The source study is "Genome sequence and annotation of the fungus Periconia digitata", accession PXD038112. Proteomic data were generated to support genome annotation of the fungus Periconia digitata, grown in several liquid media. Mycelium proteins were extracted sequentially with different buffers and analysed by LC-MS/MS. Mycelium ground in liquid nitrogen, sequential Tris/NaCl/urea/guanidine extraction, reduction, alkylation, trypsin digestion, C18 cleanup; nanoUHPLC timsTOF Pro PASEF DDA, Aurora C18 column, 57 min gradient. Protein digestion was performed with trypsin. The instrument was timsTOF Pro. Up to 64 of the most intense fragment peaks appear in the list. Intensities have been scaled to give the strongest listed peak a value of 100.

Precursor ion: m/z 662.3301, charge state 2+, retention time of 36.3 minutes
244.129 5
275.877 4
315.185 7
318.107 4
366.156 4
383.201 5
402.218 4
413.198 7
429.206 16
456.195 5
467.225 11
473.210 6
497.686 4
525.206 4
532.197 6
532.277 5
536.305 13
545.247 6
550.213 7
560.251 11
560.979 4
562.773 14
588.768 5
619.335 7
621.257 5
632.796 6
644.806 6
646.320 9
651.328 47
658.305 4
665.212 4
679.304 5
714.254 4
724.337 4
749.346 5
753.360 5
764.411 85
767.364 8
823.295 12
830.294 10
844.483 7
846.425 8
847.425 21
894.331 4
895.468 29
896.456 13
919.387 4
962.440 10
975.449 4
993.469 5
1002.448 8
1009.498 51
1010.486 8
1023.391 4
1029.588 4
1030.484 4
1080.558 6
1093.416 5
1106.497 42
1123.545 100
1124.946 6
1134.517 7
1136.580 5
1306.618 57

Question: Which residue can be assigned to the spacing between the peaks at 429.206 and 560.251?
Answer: The observed gap, 131.045, agrees with the residue mass of methionine (M), 131.040.

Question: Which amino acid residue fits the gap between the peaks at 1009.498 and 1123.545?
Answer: Gap of 114.047 observed, consistent with residue mass 114.043 for asparagine (N).

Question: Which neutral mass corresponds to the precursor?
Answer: The neutral mass is 1322.646 Da, from (m/z − 1.00728) × 2.

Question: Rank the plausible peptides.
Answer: SINNMLDFIEK [0.99]

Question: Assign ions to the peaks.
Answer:
429.206  b4
536.305  y4
560.251  b5
651.328  y5
764.411  y6
895.468  y7
1009.498  y8
1030.484  b9-H2O
1106.497  y9-NH3
1123.545  y9

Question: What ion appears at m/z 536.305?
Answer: The annotation at m/z 536.305 is y4, which stands for the last 4 residues (FIEK), charge 1+.

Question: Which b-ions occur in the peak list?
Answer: b4 and b5.

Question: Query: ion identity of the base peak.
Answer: m/z 1123.545, ion y9, the last 9 residues (NNMLDFIEK), charge 1+.

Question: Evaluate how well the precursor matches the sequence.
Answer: A theoretical m/z of 662.3343 puts the error at -6.3 ppm.